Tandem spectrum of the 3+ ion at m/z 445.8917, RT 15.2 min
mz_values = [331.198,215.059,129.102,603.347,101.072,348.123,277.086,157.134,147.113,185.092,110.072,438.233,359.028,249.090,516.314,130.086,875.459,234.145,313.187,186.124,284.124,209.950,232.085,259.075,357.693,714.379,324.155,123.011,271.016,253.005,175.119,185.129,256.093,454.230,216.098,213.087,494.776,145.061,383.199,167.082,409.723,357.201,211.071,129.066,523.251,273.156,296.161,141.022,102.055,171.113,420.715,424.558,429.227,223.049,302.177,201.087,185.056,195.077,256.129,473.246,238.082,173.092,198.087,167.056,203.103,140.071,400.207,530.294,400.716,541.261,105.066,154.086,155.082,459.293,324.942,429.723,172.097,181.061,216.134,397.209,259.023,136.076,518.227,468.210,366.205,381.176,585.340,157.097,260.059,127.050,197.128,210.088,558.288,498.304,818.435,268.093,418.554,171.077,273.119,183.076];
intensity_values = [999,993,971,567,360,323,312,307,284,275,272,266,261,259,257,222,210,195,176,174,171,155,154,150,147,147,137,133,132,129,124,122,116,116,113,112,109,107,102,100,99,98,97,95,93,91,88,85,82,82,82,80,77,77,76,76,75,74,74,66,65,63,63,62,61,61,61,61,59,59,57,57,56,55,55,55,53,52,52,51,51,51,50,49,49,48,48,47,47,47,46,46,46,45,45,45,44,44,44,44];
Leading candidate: M[+15.9949]EALGSQSGKPSK
Estimated confidence: 99%
Modifications: oxidation on M1 | Formula: C54H94N16O21S | Calculated mass: 1334.6500 Da | Mass error: +2.4 ppm | Bond coverage: 11 of 12 | Stretches of unproven order: M1-E2
Identified fragments:
331.20: y3
129.10: y1-H2O
603.35: y6
101.07: Q immonium
348.12: b3
277.09: b2
147.11: y1
438.23: y9^2
249.09: a2
516.31: y5
130.09: y1-NH3
875.46: y9
234.15: y2
313.19: y3-H2O
284.12: b3-CH4SO
259.08: b2-H2O
357.69: y7-NH3^2
714.38: y7-NH3
454.23: b5-CH4SO
213.09: b2-CH4SO
494.78: y10^2
409.72: y8^2
357.20: y7-H2O^2
273.16: int(SGK)
102.06: E immonium
424.56: p-CH4SO^3
429.23: y9-H2O^2
302.18: y6^2
530.29: y11^2
400.72: y8-H2O^2
541.26: b6-CH4SO
459.29: y4
429.72: y9-NH3^2
216.13: y2-H2O
397.21: b4-CH4SO
518.23: b5
366.21: y7^2
585.34: y6-H2O
157.10: y3-H2O^2
498.30: y5-H2O
818.44: y8
273.12: int(GSQ)

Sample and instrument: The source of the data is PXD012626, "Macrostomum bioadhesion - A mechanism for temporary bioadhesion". Sample organism: Macrostomum lignano. Recorded for this sample: strain: DV1. Cleaved with trypsin. Instrument: Q Exactive (fragmentation by HCD).